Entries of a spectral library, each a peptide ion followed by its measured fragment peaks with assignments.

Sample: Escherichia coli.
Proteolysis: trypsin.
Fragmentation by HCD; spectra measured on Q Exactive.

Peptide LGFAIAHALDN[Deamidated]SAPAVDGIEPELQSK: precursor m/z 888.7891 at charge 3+
187.107 5
197.128 5
199.107 6 internal-EP-CO
200.139 6
209.102 7 internal-AH
214.155 10 internal-LQ-CO
227.102 18 internal-EP
228.133 7
234.145 16 y2
240.134 8 internal-APA
240.171 6
242.149 10 internal-LQ
268.165 18 internal-PAV
286.140 9 internal-AVD
318.181 6 b3
338.135 12
339.203 6 internal-APAV
340.185 14 internal-IEP
344.193 12 y3-H2O
345.175 13 y3-NH3
357.214 6
362.203 16 y3
383.192 33 internal-PAVD
389.217 10 b4
423.223 5
437.215 6 internal-HALD
440.205 8
460.254 6
468.245 17 internal-PELQ
469.242 5
475.287 23 y4
508.249 6
525.308 6
541.250 5
555.278 5 internal-PELQS
597.305 10 b12-H2O++
658.317 6
668.350 6
682.332 6
683.370 10 y6-H2O
684.363 6
691.860 10 y13++
701.382 100 y6
710.408 15
781.440 26 b8
812.413 23 y7-H2O
830.424 28 y7
894.531 13
943.512 6 y8
1000.530 32 y9
1009.546 24 b10
1098.530 6 y10-NH3
1115.557 38 y10
1124.576 11 b11
1140.612 10
1193.596 13 b12-H2O
1211.606 17 b12
1214.625 14 y11
1254.645 6 a13
1264.632 25 b13-H2O
1282.642 42 b13
1382.712 10 y13
1450.736 7 b15
1451.722 6
How sure: firm, 98%

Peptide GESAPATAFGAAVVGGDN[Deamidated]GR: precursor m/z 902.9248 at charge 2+
129.102 10
130.086 4
136.075 6
141.065 5
141.102 10 internal-AP-CO
143.118 19
158.092 5 y1-NH3
159.076 9 a2
167.092 5
169.097 20 internal-AP
173.092 5 internal-AT
175.119 13 y1
185.164 4
186.123 5
187.071 21 b2
201.123 4
215.114 4 y2-NH3
226.118 6
226.154 12
232.140 100 y2
238.119 4
252.134 17 internal-PAT-H2O
256.092 42 b3-H2O
270.144 21 internal-PAT
274.103 17 b3
274.157 6
282.107 4
284.124 5
297.156 4
299.135 6
301.161 7
302.151 5
323.171 11
327.130 13 b4-H2O
329.155 7 y3-H2O
341.181 14 internal-APAT
347.167 42 y3
365.193 9
392.193 4
460.255 5
470.243 5
488.246 4
519.217 6 y5
528.259 4
576.236 23 y6
675.306 23 y7
687.345 6
721.856 7 y16-H2O++
731.360 5
774.374 15 y8
775.387 5
830.438 5
845.410 20 y9
916.444 12 y10
967.492 4
968.491 7
973.468 44 y11
1120.537 40 y12
1191.571 23 y13
1292.627 20 y14
1363.666 10 y15
1442.742 5
1460.711 39 y16
1502.743 5
How sure: firm, 99%